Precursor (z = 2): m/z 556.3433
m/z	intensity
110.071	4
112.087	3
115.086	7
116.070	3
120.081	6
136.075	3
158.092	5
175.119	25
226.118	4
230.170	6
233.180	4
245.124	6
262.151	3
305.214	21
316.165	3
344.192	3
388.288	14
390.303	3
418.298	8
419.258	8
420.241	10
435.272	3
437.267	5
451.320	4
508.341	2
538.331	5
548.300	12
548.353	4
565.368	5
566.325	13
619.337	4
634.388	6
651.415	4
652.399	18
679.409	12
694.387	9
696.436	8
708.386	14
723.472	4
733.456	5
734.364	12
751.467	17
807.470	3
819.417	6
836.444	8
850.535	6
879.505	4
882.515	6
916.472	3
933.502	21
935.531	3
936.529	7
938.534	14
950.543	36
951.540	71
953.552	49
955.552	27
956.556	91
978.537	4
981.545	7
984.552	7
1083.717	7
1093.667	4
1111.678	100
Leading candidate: [+304.2071]-LFSVVSR 99%
Modifications: a TMTpro tag on the N-terminus
Protein: Transient receptor potential cation channel subfamily V member 2 (Trpv2, Q9WUD2)
Protein positions: 80-86
Species: Rattus norvegicus
Order not shown by the fragments: none
Identified fragments:
110.071	4	?
112.087	3	immonium R-NH3
115.086	7	?
116.070	3	?
120.081	6	immonium F
136.075	3	?
158.092	5	y1-NH3
175.119	25	y1
226.118	4	?
230.170	6	?
233.180	4	?
245.124	6	y2-NH3
262.151	3	y2
305.214	21	whole tag
316.165	3	?
344.192	3	y3-NH3
388.288	14	?
390.303	3	a1
418.298	8	b1
419.258	8	?
420.241	10	?
435.272	3	?
437.267	5	?
451.320	4	?
508.341	2	?
538.331	5	?
548.300	12	?
548.353	4	?
565.368	5	b2
566.325	13	?
619.337	4	?
634.388	6	b3-H2O
651.415	4	?
652.399	18	b3
679.409	12	?
694.387	9	y6
696.436	8	?
708.386	14	?
723.472	4	a4
733.456	5	b4-H2O
734.364	12	?
751.467	17	b4
807.470	3	?
819.417	6	?
836.444	8	?
850.535	6	b5
879.505	4	?
882.515	6	?
916.472	3	?
933.502	21	?
935.531	3	?
936.529	7	?
938.534	14	?
950.543	36	?
951.540	71	?
953.552	49	?
955.552	27	?
956.556	91	?
978.537	4	?
981.545	7	?
984.552	7	?
1083.717	7	?
1093.667	4	?
1111.678	100	parent

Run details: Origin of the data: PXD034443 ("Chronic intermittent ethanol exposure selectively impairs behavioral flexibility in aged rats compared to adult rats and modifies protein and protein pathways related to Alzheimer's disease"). Species sampled: Rattus norvegicus. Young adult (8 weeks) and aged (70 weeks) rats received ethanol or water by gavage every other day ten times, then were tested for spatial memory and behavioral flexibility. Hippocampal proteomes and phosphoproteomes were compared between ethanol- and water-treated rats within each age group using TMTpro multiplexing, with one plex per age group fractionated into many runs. Sample details: material: hippocampus; time: aged (70 weeks old at start); tmt mix: ethanol gavage and water gavage rats; fraction: 22. The enzyme used for digestion was trypsin. The measurements were made on Q Exactive HF.